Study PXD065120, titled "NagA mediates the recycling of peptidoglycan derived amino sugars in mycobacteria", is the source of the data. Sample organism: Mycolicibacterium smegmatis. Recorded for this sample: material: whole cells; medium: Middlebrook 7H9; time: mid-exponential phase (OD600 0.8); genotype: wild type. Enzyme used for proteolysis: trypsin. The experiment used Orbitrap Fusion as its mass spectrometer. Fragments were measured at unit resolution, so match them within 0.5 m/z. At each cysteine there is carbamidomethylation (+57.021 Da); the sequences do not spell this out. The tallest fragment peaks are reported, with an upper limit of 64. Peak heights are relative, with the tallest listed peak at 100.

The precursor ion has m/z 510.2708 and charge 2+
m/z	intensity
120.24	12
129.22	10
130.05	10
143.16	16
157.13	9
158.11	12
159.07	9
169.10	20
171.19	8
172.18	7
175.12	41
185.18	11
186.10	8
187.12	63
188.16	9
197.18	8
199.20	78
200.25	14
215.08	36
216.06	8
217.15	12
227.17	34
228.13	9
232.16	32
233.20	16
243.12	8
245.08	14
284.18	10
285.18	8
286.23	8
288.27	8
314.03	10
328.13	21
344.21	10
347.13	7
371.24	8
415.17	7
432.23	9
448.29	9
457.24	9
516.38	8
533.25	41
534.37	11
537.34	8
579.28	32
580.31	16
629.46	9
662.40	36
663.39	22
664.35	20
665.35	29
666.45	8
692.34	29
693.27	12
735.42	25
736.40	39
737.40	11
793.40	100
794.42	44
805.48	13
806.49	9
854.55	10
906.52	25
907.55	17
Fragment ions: 157.13 y1-H2O, 158.11 y1-NH3, 159.07 imm(W), 175.12 y1, 199.20 a2, 227.17 b2, 344.21 y2-NH3, 415.17 y3-NH3, 432.23 y3, 516.38 y4-NH3, 533.25 y4, 534.37 y4 M+1, 662.40 y5, 793.40 y6, 794.42 y6 M+1, 906.52 y7, 907.55 y7 M+1
Hits:
  ILMETAWR	99%
PTMs: none
Calculated mass: 1018.5270 Da
Error: +0.1 ppm
Protein's organism: Mycolicibacterium smegmatis